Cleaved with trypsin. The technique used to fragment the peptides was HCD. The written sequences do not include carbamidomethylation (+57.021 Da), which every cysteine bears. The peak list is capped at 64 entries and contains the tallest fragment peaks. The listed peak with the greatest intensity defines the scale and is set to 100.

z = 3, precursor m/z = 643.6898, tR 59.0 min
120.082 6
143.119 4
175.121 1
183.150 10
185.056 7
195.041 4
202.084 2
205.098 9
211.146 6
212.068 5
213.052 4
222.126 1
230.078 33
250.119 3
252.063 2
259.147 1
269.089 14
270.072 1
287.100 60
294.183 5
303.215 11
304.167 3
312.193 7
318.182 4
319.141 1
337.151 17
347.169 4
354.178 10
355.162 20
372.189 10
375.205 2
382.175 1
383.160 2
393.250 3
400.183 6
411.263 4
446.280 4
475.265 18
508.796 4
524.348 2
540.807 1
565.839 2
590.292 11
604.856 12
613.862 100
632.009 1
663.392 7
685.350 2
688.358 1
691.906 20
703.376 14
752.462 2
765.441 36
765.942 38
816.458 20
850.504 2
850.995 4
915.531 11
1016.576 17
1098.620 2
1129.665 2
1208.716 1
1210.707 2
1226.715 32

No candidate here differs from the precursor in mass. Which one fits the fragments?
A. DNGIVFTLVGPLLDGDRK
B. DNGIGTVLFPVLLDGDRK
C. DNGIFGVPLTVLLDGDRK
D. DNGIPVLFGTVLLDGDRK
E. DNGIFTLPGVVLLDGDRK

Answer C: DNGIFGVPLTVLLDGDRK.

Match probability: 99%
Fragment annotation:
120.08,Imm-F
183.15,internal-PL-CO
202.08,a2
205.10,internal-FG
211.15,internal-PL
212.07,b2-H2O
213.05,b2-NH3
230.08,b2
269.09,b3-H2O
270.07,b3-NH3
287.10,b3
294.18,internal-PLT-H2O
303.22,y2
304.17,internal-FGV
312.19,internal-PLT
318.18,internal-GIF
372.19,a4
375.21,internal-GIFG
382.18,b4-H2O
383.16,b4-NH3
400.18,b4
411.26,internal-VPLT
475.27,y4
508.80,y9++
524.35,internal-PLTVL
590.29,y5
604.86,y11-H2O++
613.86,y11++
663.39,y12++
691.91,y13++
703.38,y6
765.44,y14++
765.94,y14++ M+1
816.46,y7
915.53,y8
1016.58,y9
1129.67,y10
1208.72,y11-H2O
1226.72,y11